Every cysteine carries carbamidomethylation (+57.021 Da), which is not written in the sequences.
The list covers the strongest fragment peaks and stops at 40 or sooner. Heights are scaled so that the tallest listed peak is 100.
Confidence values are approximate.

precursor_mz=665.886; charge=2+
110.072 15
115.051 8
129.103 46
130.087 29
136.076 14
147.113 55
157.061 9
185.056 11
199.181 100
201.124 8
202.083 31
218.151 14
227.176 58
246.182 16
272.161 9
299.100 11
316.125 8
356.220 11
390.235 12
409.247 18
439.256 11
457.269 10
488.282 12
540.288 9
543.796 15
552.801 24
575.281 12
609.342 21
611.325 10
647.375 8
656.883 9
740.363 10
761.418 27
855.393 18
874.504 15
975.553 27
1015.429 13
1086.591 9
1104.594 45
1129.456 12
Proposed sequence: LLETINKETAAK
Certainty: 0.99
Mods: none
Molecular formula: C58H103N15O20
Share of listed intensity explained: 72%
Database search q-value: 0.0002
Measured neutral mass: 1329.757 Da
Fragment annotation:
110.072 15 unassigned
115.051 8 unassigned
129.103 46 y1-H2O
130.087 29 y1-NH3
136.076 14 unassigned
147.113 55 y1
157.061 9 unassigned
185.056 11 unassigned
199.181 100 a2
201.124 8 y2-NH3
202.083 31 unassigned
218.151 14 y2
227.176 58 b2
246.182 16 unassigned
272.161 9 y3-NH3
299.100 11 unassigned
316.125 8 unassigned
356.220 11 b3
390.235 12 y4
409.247 18 unassigned
439.256 11 b4-H2O
457.269 10 b4
488.282 12 y9^2
540.288 9 unassigned
543.796 15 y10-H2O^2
552.801 24 y10^2
575.281 12 unassigned
609.342 21 y11^2
611.325 10 unassigned
647.375 8 y6
656.883 9 p-H2O^2
740.363 10 unassigned
761.418 27 y7
855.393 18 unassigned
874.504 15 y8
975.553 27 y9
1015.429 13 unassigned
1086.591 9 y10-H2O
1104.594 45 y10
1129.456 12 unassigned

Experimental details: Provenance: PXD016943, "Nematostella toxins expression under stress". The biological material was derived from Nematostella vectensis. Conditions of this sample: material: whole polyps (3 females pooled); strain: North Carolina population; treatment: control (20 °C, normal conditions). The protein sample was treated with trypsin for digestion. Spectra were acquired by HCD fragmentation; the instrument was Q Exactive.